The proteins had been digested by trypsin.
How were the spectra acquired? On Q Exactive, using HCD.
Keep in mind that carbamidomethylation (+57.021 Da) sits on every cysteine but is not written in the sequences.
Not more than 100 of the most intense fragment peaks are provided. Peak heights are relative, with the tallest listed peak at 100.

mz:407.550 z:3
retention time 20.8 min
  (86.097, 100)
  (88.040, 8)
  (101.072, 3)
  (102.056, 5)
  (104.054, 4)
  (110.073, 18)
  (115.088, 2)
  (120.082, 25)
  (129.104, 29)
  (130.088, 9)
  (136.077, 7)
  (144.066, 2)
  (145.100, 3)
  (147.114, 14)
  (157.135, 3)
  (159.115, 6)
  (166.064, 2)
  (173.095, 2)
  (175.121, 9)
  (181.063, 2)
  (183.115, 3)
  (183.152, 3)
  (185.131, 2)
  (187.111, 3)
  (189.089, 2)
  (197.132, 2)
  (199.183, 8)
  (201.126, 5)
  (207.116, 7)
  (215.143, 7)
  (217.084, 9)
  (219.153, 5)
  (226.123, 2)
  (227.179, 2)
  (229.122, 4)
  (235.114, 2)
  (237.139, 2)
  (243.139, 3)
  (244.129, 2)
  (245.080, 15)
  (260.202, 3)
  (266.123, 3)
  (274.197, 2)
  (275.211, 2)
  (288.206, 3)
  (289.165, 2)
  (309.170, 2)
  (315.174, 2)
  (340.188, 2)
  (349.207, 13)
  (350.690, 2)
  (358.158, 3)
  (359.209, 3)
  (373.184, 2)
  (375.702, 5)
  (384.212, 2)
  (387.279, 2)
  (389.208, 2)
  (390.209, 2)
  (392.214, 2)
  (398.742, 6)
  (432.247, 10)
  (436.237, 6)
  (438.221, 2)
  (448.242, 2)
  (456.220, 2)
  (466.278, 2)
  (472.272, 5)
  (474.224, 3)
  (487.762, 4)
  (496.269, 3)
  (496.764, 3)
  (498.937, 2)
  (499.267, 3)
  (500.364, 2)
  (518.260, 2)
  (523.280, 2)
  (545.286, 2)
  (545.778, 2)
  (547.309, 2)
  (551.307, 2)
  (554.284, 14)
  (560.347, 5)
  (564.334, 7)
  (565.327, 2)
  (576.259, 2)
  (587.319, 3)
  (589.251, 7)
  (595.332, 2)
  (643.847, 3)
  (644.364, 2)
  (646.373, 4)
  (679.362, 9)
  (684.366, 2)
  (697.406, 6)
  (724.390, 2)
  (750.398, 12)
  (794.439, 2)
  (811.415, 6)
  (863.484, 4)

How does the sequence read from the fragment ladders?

The precursor, m/z 407.550 with charge state 3+, has neutral mass 1219.628 Da.

y fragments, read from the C-terminus, starting with one water and one proton (19.018):
y1 175.121: +156.103 = R
y2 289.165: +114.044 = N
y3 436.237: +147.072 = F
y4 564.334: +128.097 = K
y5 679.362: +115.028 = D
y6 750.398: +71.036 = A
y7 863.484: +113.086 = L/I
What is left from the last y ion to MH+: 357.15 = a stretch of undetermined residues

Result: (357.15 Da)LADKFNR, incomplete where a mass is shown. Read L as L or I.

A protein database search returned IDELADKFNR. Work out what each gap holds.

IDE accounts for the 357.15 gap (calc. 357.154).
Peptide mass: 1219.620 Da (calculated).

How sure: 0.90
What each peak is:
ion	m/z
Imm-L/I	86.097
Imm-D	88.040
Imm-E	102.056
Imm-F	120.082
int(LA-CO)	157.135
y1	175.121
int(LA)	185.131
a2	201.126
int(EL-CO)	215.143
int(DE-CO)	217.084
b2	229.122
int(EL)	243.139
int(DE)	245.080
y2	289.165
y5 2+	340.188
y6 2+	375.702
b7-H2O 2+	384.212
y7 2+	432.247
y3	436.237
y8-H2O 2+	487.762
y8 2+	496.764
y9-H2O 2+	545.286
y4-NH3	547.309
y9 2+	554.284
y4	564.334
y5	679.362
y6	750.398
y7	863.484